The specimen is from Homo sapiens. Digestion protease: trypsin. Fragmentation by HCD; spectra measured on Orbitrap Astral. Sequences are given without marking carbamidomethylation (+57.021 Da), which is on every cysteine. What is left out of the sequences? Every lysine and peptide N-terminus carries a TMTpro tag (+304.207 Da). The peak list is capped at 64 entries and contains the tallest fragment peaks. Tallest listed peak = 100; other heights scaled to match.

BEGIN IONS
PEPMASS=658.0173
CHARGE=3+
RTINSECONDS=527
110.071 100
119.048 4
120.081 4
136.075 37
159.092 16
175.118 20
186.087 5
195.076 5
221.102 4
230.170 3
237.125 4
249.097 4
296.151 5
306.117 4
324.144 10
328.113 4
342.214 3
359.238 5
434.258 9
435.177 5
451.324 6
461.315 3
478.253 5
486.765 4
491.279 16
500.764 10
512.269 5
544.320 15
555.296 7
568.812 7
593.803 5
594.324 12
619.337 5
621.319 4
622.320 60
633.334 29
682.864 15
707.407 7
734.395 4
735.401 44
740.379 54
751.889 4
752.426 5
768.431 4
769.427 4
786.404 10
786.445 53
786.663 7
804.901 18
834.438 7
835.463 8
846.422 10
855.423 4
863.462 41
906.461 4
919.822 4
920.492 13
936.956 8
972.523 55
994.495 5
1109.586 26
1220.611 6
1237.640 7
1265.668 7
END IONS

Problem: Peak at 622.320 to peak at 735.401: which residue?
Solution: With a residue mass of 113.084, leucine or isoleucine (L/I) matches the gap of 113.081.

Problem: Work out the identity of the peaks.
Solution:
- 175.118: y1
- 359.238: y3
- 544.320: y5
- 786.445: y7
- 972.523: y8
- 486.765: y8^2+
- 1109.586: y9
- 555.296: y9^2+
- 1237.640: y10
- 434.258: b1
- 491.279: b2
- 622.320: b3
- 735.401: b4
- 863.462: b5
- 500.764: b6^2+
- 593.803: b7^2+
- 342.214: y3-NH3
- 768.431: y7-H2O
- 769.427: y7-NH3
- 478.253: y8-NH3^2+
- 1220.611: y10-NH3
- 594.324: a3
- 707.407: a4
- 835.463: a5
- 186.087: GQ internal
- 296.151: HW-CO internal
- 324.144: HW internal
- 110.071: immonium H
- 159.092: immonium W

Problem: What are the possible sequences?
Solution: EGMLQHWELGQALR
Probability: 0.99
Lower-ranked matches: n/a

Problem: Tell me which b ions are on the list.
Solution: b1, b2, b3, b4, b5, b6 and b7.

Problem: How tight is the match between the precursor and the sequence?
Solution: Referenced to the computed m/z of 658.0180, the error is -1.0 ppm.

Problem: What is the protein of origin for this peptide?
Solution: Lysosomal acid phosphatase (ACP2, P11117), residues 71 to 84.